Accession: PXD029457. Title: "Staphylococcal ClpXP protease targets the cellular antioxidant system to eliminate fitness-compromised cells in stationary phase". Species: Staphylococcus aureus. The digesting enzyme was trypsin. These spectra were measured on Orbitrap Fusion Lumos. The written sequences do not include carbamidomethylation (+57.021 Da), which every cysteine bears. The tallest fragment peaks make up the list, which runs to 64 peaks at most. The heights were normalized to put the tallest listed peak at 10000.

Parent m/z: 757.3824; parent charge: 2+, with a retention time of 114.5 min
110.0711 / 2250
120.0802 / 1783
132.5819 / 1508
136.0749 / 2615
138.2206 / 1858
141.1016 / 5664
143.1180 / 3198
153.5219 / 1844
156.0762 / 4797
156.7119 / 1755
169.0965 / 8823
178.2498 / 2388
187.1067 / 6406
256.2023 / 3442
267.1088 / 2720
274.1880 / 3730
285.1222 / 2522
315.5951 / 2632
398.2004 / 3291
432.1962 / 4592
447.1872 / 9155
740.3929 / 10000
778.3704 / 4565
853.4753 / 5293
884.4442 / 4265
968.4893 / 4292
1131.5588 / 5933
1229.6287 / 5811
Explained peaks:
156.0762 y1
285.1222 y2
398.2004 y3
740.3929 y7
853.4753 y8
968.4893 y9
1131.5588 y10
1229.6287 b12
267.1088 y2-H2O
187.1067 a2
141.1016 internal PA-CO
169.0965 internal PA
447.1872 internal PAYD
110.0711 immonium H
136.0749 immonium Y
Hits:
1. DVPAYDLGATLIEH | 0.99
Modifications: none | Chemical formula: C68H104N16O23 | Theoretical neutral mass: 1512.7460 Da | Matched intensity: 68% | Bond coverage: 7 of 13 | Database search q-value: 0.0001 | Observed mass: 1512.750 Da